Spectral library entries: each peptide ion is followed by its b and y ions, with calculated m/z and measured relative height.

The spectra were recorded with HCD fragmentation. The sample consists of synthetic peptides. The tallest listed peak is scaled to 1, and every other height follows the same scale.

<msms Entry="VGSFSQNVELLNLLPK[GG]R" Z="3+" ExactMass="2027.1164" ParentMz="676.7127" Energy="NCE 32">
<mass>157.097 175.119 244.129 257.658 314.200 514.310 606.288 627.394 720.331 740.478 819.400 854.521 893.005 948.442 965.031 967.605 1061.526 1174.610 1209.731 1288.653</mass>
<int>0.03 0.12 0.03 0.08 0.03 1.00 0.02 0.34 0.05 0.18 0.06 0.29 0.02 0.20 0.05 0.07 0.14 0.04 0.03 0.06</int>
<label>"b2" "y1" "b3" "y3^2" "y4^2" "y3" "b6" "y4" "b7" "y5" "b8" "y6" "y14^2" "b9" "y16^2" "y7" "b10" "b11" "y9" "b12"</label>
</msms>

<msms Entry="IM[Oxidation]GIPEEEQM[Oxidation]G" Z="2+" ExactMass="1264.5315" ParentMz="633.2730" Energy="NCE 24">
<mass>223.075 261.127 318.148 351.133 431.232 480.176 528.285 609.218 657.328 738.261 786.370 835.314 915.413 1005.419 1043.471</mass>
<int>0.53 0.24 0.35 0.18 1.00 0.06 0.03 0.04 0.10 0.01 0.14 0.93 0.11 0.02 0.22</int>
<label>"y2" "b2" "b3" "y3" "b4" "y4" "b5" "y5" "b6" "y6" "b7" "y7" "b8" "y9" "b9"</label>
</msms>

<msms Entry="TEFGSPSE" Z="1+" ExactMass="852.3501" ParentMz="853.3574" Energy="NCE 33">
<mass>231.098 235.092 332.145 378.166 419.177 435.187 522.219 623.267</mass>
<int>0.22 0.15 1.00 0.03 0.12 0.03 0.04 0.05</int>
<label>"b2" "y2" "y3" "b3" "y4" "b4" "b5" "y6"</label>
</msms>

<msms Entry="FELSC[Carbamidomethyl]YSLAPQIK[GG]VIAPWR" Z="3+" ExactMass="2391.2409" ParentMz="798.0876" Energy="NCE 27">
<mass>175.119 277.118 390.202 458.251 477.234 492.293 529.288 548.835 637.265 642.372 661.391 696.909 741.441 753.451 796.967 800.328 826.411 878.499 887.360 958.514 983.578 1000.444 1002.030 1058.572 1071.482 1096.663 1123.094 1224.721 1296.593 1321.774 1392.811 1409.677 1505.895 1592.927</mass>
<int>0.04 0.84 0.16 0.40 0.06 0.09 0.37 0.09 0.03 0.31 1.00 0.23 0.29 0.04 0.13 0.02 0.01 0.12 0.03 0.11 0.22 0.04 0.24 0.20 0.11 0.09 0.02 0.03 0.02 0.52 0.10 0.02 0.02 0.02</int>
<label>"y1" "b2" "b3" "y3" "b4" "y7^2" "y4" "y8^2" "b5" "y5" "y10^2" "y11^2" "y6" "y12^2" "y13^2" "b6" "b13^2" "y14^2" "b7" "y15^2" "y7" "b8" "y16^2" "y17^2" "b9" "y8" "y18^2" "y9" "b11" "y10" "y11" "b12" "y12" "y13"</label>
</msms>

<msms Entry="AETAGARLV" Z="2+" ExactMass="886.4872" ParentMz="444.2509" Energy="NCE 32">
<mass>118.086 201.087 231.170 293.687 302.135 387.271 458.309 515.330 586.367 657.331 687.415 816.457</mass>
<int>0.02 0.40 0.02 0.04 0.08 0.06 0.10 1.00 0.59 0.02 0.88 0.03</int>
<label>"y1" "b2" "y2" "y6^2" "b3" "y3" "y4" "y5" "y6" "b7" "y7" "y8"</label>
</msms>

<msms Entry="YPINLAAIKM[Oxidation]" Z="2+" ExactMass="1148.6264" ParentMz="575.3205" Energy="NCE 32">
<mass>166.053 261.123 294.148 374.207 407.232 445.262 478.269 488.250 493.789 549.307 601.334 662.391 672.372 743.409 776.433 856.493 889.518 984.588 986.570</mass>
<int>0.76 0.64 1.00 0.16 0.29 0.02 0.30 0.16 0.97 0.50 0.11 0.21 0.09 0.19 0.58 0.09 0.27 0.03 0.11</int>
<label>"y1" "b2" "y2" "b3" "y3" "y8^2" "y4" "b4" "y9^2" "y5" "b5" "y6" "b6" "b7" "y7" "b8" "y8" "b9" "y9"</label>
</msms>

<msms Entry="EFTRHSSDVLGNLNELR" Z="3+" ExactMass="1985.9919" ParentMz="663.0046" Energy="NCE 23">
<mass>480.712 530.246 531.289 586.788 615.299 672.321 815.437 928.521</mass>
<int>0.67 1.00 0.17 0.50 0.33 0.17 1.00 0.33</int>
<label>"b8^2" "b9^2" "y4" "b10^2" "b11^2" "b12^2" "y7" "y8"</label>
</msms>

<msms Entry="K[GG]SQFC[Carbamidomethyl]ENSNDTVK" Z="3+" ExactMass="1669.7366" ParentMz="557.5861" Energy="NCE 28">
<mass>147.113 303.156 330.177 347.229 383.171 389.190 447.692 458.236 462.256 533.727 548.230 576.299 605.304 663.331 765.335 777.374 894.377 906.416 1008.420 1066.447 1213.515</mass>
<int>0.23 0.17 0.16 0.13 0.04 0.09 0.04 0.58 0.15 0.14 0.05 0.27 0.87 0.85 0.29 1.00 0.24 0.64 0.04 0.09 0.05</int>
<label>"y1" "b4^2" "b2" "y3" "b5^2" "y7^2" "b6^2" "b3" "y4" "y9^2" "b8^2" "y5" "b4" "y6" "b5" "y7" "b6" "y8" "b7" "y9" "y10"</label>
</msms>

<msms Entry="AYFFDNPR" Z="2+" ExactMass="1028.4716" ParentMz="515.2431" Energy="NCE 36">
<mass>175.119 235.108 272.172 382.176 386.215 501.242 648.310 795.378 958.442</mass>
<int>0.12 0.34 0.25 0.02 0.64 0.46 0.88 1.00 0.02</int>
<label>"y1" "b2" "y2" "b3" "y3" "y4" "y5" "y6" "y7"</label>
</msms>

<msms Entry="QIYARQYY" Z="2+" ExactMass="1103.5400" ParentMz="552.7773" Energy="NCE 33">
<mass>182.081 242.150 345.145 432.206 462.240 629.304 632.352 700.341 760.410 863.405 923.473 976.489</mass>
<int>0.26 0.06 0.05 0.02 0.14 0.12 0.05 0.38 0.02 1.00 0.01 0.06</int>
<label>"y1" "b2" "y2" "y6^2" "b7^2" "y4" "b5" "y5" "b6" "y6" "b7" "y7"</label>
</msms>

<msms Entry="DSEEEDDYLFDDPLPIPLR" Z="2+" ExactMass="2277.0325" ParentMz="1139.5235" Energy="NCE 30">
<mass>175.119 332.109 385.256 461.151 498.340 590.194 595.393 705.221 805.529 820.248 920.556 983.311 1035.583 1182.652 1295.736 1458.799 1573.826 1688.853</mass>
<int>0.12 0.03 0.95 0.12 0.04 0.12 0.65 0.06 1.00 0.15 0.31 0.15 0.36 0.79 0.52 0.14 0.11 0.06</int>
<label>"y1" "b3" "y3" "b4" "y4" "b5" "y5" "b6" "y7" "b7" "y8" "b8" "y9" "y10" "y11" "y12" "y13" "y14"</label>
</msms>